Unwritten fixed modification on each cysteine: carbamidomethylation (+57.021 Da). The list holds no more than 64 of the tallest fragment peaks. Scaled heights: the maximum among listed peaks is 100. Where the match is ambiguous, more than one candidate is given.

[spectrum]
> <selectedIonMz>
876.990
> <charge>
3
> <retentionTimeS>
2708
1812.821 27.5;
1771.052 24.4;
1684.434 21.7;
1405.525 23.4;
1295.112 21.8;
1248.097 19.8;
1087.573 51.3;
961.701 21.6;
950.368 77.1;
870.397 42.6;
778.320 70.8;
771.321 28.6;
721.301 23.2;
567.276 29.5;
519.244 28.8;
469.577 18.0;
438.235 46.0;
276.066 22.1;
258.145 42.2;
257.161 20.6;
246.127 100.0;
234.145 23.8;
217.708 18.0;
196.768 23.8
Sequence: CISSHWVCDGSDDCGDGSDEDQK (confidence 90%)
Modified residues: only the fixed ones
Elemental formula: C101H149N31O46S3
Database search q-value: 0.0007
Protein: Low density lipoprotein receptor-related protein 1Ab (LOC127376798, A0A8C4EJQ8)
Protein's organism: Dicentrarchus labrax
Fragment assignments: 246.127 = a2 | 257.161 = y2-H2O | 258.145 = y2-NH3 | 276.066 = internal CD | 519.244 = y4 | 721.301 = y6 | 771.321 = b6 | 778.320 = y7 | 870.397 = b7 | 950.368 = y9

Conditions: Biological source: Dicentrarchus labrax. The protein sample was treated with trypsin for digestion. Mass spectrometer used: Q Exactive.